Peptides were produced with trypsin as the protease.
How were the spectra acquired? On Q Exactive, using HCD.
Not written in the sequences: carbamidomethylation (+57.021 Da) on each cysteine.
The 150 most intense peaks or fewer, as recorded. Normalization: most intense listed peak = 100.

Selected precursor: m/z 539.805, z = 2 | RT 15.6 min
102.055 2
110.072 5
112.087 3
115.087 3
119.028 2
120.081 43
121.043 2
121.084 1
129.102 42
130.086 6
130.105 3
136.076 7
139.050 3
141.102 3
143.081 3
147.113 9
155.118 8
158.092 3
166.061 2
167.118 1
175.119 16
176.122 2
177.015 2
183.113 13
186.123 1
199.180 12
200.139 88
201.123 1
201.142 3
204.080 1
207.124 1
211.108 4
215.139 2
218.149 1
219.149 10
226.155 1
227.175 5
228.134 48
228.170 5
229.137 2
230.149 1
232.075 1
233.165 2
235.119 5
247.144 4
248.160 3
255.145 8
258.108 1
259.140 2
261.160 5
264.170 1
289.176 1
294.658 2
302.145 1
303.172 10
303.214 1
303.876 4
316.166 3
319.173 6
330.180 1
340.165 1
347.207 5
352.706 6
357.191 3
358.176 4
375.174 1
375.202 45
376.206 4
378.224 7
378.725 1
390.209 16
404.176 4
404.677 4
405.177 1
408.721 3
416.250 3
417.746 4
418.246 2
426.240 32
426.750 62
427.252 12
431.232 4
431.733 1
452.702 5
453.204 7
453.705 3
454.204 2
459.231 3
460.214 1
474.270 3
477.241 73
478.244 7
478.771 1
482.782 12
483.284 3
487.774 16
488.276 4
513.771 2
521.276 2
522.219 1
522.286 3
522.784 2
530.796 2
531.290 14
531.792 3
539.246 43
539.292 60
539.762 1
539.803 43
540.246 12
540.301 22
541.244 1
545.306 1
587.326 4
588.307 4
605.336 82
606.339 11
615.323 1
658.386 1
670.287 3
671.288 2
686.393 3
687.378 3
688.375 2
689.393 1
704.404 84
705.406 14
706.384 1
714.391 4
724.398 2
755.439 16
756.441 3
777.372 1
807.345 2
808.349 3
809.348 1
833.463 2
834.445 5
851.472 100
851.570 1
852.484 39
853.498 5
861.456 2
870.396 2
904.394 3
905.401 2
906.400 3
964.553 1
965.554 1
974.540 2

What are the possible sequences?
{"NLFVKSAGSR": 0.99}

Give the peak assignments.
y8: 851.472
a2: 200.139
y7: 704.404
y6: 605.336
y5: 477.241
b2: 228.134
b3: 375.202
Imm-F: 120.081
p++: 539.803
y8++: 426.240
p++ isotope: 540.301
y4: 390.209
y1: 175.119
y7 isotope: 705.406
p-NH3++: 531.290
y9++: 482.782
y6 isotope: 606.339
internal-FV-CO: 219.149
y6++: 303.172
y5 isotope: 478.244
y3: 319.173
y7++: 352.706
a3: 347.207
internal-LF: 261.160
y8-NH3: 834.445
internal-VK: 228.170
b3-NH3: 358.176
b3 isotope: 376.206
y6-NH3: 588.307
b2-NH3: 211.108
y6-H2O: 587.326
internal-FV: 247.144
b3-H2O: 357.191
y9++ isotope: 483.284
p-NH3++ isotope: 531.792
b4: 474.270
y7-NH3: 687.378
Imm-R-NH3: 112.087
y1-NH3: 158.092
y7-H2O: 686.393
a2 isotope: 201.142
y5-H2O: 459.231
p-H2O++: 530.796
internal-LF-CO: 233.165
b2 isotope: 229.137
y6-NH3++: 294.658
y7-NH3 isotope: 688.375
y1 isotope: 176.122
y8-H2O: 833.463
y5-NH3: 460.214
b6: 689.393
y9: 964.553
y9 isotope: 965.554
y3-NH3: 302.145
Imm-F isotope: 121.084

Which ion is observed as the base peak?
What appears at m/z 851.472 is y8, namely the last 8 residues (FVKSAGSR), charge 1+.

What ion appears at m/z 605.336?
Assignment for m/z 605.336: y6, i.e. the last 6 residues (KSAGSR), charge 1+.

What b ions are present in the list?
b2, b3, b4 and b6.

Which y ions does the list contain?
y1, y3, y4, y5, y6, y7, y8 and y9.